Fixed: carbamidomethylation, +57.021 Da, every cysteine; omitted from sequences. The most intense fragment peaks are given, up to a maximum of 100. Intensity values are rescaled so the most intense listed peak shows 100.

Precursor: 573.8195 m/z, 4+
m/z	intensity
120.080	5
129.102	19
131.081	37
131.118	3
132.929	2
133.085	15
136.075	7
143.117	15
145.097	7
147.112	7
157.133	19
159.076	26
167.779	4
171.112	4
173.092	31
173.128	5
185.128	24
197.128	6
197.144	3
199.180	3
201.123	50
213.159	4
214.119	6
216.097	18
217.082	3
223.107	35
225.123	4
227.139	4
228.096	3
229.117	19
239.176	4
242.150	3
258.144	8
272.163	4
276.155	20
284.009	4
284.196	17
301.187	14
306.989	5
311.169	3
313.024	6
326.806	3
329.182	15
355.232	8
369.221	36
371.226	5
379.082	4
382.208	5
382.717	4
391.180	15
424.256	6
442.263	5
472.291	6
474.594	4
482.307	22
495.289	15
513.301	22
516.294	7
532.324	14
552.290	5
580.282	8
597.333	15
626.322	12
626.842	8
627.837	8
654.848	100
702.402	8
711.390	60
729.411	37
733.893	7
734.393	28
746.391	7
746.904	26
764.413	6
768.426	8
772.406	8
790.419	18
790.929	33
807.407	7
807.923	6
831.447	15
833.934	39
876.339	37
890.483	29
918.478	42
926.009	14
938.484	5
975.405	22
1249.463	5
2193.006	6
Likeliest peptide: SAGLLALSSALGGQSHLPIKDEK 99%
Modifications: none
Formula: C100H170N28O33
Precursor error: +0.2 ppm
Cleavages seen: 14 of 22
Protein match: Transducin-like enhancer protein 4 (TLE4, Q04727)
Position in protein: 166-188
Taxon: Homo sapiens
Precursor neutral mass: 2291.249 Da
Residues the ladder does not order: S1-A2, G12-L17, P18-K20
Ions assigned:
- y12++, 654.848
- y13++, 711.390
- LS internal, 201.123
- y16++, 833.934
- y6+, 729.411
- a2+, 131.081
- y17++, 890.483
- b2+, 159.076
- y14++, 746.904
- LA internal, 185.128
- b6+, 513.301
- y2+, 276.155
- LA-CO internal, 157.133
- y1-H2O+, 129.102
- b3+, 216.097
- y15++, 790.419
- GLL internal, 284.196
- b6-H2O+, 495.289
- GL-CO internal, 143.117
- b4+, 329.182
- y3+, 391.180
- a4+, 301.187
- y18++, 926.009
- AGLL internal, 355.232
- y2-H2O+, 258.144
- y1+, 147.112
- b5-H2O+, 424.256
- b5+, 442.263
- LS-CO internal, 173.128
- y13+++, 474.594
- GL internal, 171.112
- b4-H2O+, 311.169
- AGL internal, 242.150

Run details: The sample comes from Homo sapiens. Fragmentation by HCD.